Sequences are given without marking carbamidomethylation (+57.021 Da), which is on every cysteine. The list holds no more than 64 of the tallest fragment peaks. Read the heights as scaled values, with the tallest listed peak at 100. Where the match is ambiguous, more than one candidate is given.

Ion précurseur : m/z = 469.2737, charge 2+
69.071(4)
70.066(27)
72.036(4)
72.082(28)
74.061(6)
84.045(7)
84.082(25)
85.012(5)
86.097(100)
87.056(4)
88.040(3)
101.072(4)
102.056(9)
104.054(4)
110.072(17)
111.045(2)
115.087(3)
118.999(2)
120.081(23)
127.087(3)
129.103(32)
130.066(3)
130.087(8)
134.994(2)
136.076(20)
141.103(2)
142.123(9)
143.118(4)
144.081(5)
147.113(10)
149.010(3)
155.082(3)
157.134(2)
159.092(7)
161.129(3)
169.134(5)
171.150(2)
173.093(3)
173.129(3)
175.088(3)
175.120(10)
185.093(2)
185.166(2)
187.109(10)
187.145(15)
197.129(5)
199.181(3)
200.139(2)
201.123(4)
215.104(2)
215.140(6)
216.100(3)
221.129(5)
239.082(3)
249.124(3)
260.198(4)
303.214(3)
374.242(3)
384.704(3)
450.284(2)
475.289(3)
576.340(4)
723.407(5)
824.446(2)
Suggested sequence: ITFTTNIK (prob. 0.99)
Modified residues: none; Chemical formula: C43H72N10O13; Calculated mass: 936.5280 Da; Backbone bonds with an ion: 6 of 7; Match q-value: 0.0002; From protein: UDP-glucose 6-dehydrogenase (tuaD, Q1Q302); Species: Kuenenia stuttgartiensis; Order taken from the database: I1-T2
Fragment matches: 74.06 = Imm-T, 84.08 = Imm-K-NH3, 86.10 = Imm-L/I, 87.06 = Imm-N, 120.08 = Imm-F, 129.10 = y1-H2O, 130.09 = y1-NH3, 147.11 = y1, 187.15 = a2, 197.13 = b2-H2O, 215.14 = b2, 260.20 = y2, 374.24 = y3, 475.29 = y4, 576.34 = y5, 723.41 = y6

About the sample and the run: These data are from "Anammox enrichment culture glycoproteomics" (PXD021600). The study covers Candidatus Kuenenia stuttgartensis and Candidatus Brocadia sapporoensis. Proteins were digested with trypsin. Spectra from Q Exactive, fragmentation method HCD.